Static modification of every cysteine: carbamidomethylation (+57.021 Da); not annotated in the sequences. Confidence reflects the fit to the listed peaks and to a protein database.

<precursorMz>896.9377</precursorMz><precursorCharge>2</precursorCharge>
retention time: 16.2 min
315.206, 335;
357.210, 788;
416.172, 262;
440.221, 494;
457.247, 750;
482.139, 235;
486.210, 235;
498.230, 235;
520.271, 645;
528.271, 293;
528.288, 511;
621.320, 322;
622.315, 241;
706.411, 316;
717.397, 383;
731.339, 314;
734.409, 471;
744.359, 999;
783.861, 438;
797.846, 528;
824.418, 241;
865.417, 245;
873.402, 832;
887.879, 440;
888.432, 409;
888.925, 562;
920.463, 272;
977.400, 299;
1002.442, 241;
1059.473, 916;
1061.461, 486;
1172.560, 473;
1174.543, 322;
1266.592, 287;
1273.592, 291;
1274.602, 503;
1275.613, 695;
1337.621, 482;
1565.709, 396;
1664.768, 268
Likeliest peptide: KVEYTLGEESEAPGQR, confident
Mods: none; Calculated monoisotopic mass: 1791.8639 Da; Mass error: -1.7 ppm; Explained intensity: 54%; Bonds covered: 11 of 15; Source protein: Eukaryotic translation initiation factor 4 gamma 1 (Eif4g1, Q6NZJ6); Organism: Mus musculus; Neutral mass: 1791.861 Da; Residues whose order the peaks leave open: S10-E11, P13-R16
Fragment annotation:
315.206, 335 [unassigned];
357.210, 788 [b3];
416.172, 262 [unassigned];
440.221, 494 [y4-NH3];
457.247, 750 [y4];
482.139, 235 [unassigned];
486.210, 235 [unassigned];
498.230, 235 [unassigned];
520.271, 645 [b4];
528.271, 293 [unassigned];
528.288, 511 [y5];
621.320, 322 [b5];
622.315, 241 [unassigned];
706.411, 316 [a6];
717.397, 383 [unassigned];
731.339, 314 [unassigned];
734.409, 471 [b6];
744.359, 999 [y7];
783.861, 438 [unassigned];
797.846, 528 [unassigned];
824.418, 241 [unassigned];
865.417, 245 [unassigned];
873.402, 832 [y8];
887.879, 440 [unassigned];
888.432, 409 [precursor-NH3^2+];
888.925, 562 [unassigned];
920.463, 272 [b8];
977.400, 299 [unassigned];
1002.442, 241 [y9];
1059.473, 916 [y10];
1061.461, 486 [unassigned];
1172.560, 473 [y11];
1174.543, 322 [unassigned];
1266.592, 287 [unassigned];
1273.592, 291 [y12];
1274.602, 503 [unassigned];
1275.613, 695 [unassigned];
1337.621, 482 [unassigned];
1565.709, 396 [y14];
1664.768, 268 [y15]

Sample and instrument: Source organism: Mus musculus. Recorded for this sample: material: spleen macrophages; health: beta-thalassemia; genotype: Hbbth3/+ (heterozygous beta1/beta2 globin deletion). Proteolysis was carried out with trypsin. Instrument | timsTOF Pro 2.